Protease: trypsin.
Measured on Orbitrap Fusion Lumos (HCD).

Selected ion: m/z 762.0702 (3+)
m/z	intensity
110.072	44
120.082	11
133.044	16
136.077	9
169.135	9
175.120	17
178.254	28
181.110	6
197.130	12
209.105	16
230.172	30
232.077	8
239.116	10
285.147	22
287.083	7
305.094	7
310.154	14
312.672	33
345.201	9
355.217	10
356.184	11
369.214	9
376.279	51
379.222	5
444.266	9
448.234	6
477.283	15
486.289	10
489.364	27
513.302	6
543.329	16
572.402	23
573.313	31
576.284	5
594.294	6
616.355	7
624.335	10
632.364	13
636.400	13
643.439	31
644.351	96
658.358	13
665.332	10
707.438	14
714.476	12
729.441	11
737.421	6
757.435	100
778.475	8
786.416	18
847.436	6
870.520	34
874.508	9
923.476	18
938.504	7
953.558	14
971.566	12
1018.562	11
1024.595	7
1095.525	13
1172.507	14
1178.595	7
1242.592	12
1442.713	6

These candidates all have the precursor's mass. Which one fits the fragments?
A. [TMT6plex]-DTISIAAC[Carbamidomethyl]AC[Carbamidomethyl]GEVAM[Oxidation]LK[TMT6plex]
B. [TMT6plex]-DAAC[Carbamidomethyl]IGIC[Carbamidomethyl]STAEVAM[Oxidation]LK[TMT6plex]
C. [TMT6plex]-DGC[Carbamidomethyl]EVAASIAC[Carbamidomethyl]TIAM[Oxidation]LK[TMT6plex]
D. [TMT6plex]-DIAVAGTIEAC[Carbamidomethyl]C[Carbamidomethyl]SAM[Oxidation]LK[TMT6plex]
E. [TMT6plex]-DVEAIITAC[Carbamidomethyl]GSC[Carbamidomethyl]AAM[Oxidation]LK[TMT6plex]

E - [TMT6plex]-DVEAIITAC[Carbamidomethyl]GSC[Carbamidomethyl]AAM[Oxidation]LK[TMT6plex].

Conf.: confident, 99%
Annotation: 133.044 imm(C(cam)), 230.172 tag ion, 232.077 internal AC[Carbamidomethyl], 287.083 internal C[Carbamidomethyl]GS-H2O, 305.094 internal C[Carbamidomethyl]GS, 345.201 b1, 376.279 y1, 444.266 b2, 489.364 y2, 572.402 y3-CH4SO, 573.313 b3, 616.355 a4, 636.400 y3, 643.439 y4-CH4SO, 644.351 b4, 707.438 y4, 714.476 y5-CH4SO, 729.441 a5, 757.435 b5, 778.475 y5, 847.436 y14-H2O++, 870.520 b6, 874.508 y6-CH4SO, 938.504 y6, 953.558 b7-H2O, 971.566 b7, 1018.562 y8-CH4SO, 1024.595 b8-H2O, 1178.595 y9-CH4SO, 1242.592 y9